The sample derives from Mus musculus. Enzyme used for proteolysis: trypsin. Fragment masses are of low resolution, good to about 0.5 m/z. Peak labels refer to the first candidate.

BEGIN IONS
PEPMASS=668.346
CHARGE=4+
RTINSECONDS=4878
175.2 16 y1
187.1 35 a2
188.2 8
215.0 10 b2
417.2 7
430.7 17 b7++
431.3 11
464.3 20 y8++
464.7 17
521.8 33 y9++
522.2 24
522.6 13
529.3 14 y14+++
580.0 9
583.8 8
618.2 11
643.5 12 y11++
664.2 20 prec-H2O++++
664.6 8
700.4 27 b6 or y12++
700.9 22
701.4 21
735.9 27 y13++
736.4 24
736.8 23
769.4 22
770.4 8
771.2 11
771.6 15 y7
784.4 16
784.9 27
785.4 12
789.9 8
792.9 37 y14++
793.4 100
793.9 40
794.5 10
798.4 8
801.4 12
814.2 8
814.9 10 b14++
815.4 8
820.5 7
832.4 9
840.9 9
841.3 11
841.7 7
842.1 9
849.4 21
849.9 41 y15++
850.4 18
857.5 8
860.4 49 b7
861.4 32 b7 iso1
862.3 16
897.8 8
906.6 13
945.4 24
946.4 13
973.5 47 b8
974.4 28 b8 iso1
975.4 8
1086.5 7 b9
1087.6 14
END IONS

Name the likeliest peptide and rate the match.
TLEREAC(cam)IINANKDDRPEGLSLR
Posterior probability: 99%

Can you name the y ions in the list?
y1, y7, y8, y9, y11, y13, y14 and y15.